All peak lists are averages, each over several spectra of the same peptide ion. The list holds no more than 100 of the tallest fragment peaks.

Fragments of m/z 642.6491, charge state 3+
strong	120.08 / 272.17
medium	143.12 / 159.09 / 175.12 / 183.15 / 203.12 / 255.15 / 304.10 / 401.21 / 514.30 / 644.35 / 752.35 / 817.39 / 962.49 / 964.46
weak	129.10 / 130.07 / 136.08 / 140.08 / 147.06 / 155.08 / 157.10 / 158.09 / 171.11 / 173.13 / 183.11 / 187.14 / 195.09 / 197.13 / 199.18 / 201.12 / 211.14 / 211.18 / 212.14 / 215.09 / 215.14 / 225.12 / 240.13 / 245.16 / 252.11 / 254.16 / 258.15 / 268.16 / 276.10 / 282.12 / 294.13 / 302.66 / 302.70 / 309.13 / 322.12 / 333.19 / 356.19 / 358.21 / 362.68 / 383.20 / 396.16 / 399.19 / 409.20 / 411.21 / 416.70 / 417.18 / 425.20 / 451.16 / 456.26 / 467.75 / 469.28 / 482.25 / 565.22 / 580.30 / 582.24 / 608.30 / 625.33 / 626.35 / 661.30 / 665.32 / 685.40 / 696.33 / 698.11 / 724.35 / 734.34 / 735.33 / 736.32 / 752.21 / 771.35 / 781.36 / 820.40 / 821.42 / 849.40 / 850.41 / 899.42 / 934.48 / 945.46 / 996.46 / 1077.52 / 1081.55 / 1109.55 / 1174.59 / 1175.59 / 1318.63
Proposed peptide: GIWNHGSPLFM[Carbamyl]EIEPR (prob. 99%)
Molecular formula: C87H128N24O24S; Monoisotopic mass: 1924.9254 Da; Cleavages seen: 11 of 15; Species: Escherichia coli
Peak annotations:
- immonium F, 120.08
- a2, 143.12
- y1-17, 158.09
- immonium W, 159.09
- b2, 171.11
- y1, 175.12
- int. PL-28, 183.15
- int. HG, 195.09
- int. PL, 211.14
- int. NH, 252.11
- y2-18, 254.16
- y2-17, 255.15
- y2, 272.17
- int. M[Carbamyl]E-28, 276.10
- int. HGS, 282.12
- int. FM[Carbamyl]-28, 294.13
- int. M[Carbamyl]E, 304.10
- int. NHG, 309.13
- int. FM[Carbamyl], 322.12
- int. PLF, 358.21
- y3-18, 383.20
- int. NHGS, 396.16
- y3, 401.21
- y6^2+, 409.20
- int. M[Carbamyl]EI, 417.18
- b8^2+, 425.20
- int. FM[Carbamyl]E, 451.16
- y4, 514.30
- a5, 580.30
- b5, 608.30
- y5-18, 625.33
- int. PLFM[Carbamyl]E, 661.30
- b6, 665.32
- a7, 724.35
- b7-18, 734.34
- b7, 752.35
- y6, 817.39
- b8, 849.40
- b8 M+1, 850.41
- a9, 934.48
- b9-17, 945.46
- b9, 962.49
- y7, 964.46
- a10, 1081.55
- b10, 1109.55
- y9, 1174.59
- y9 M+1, 1175.59

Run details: Sample from Escherichia coli. Precursor fragmentation: HCD.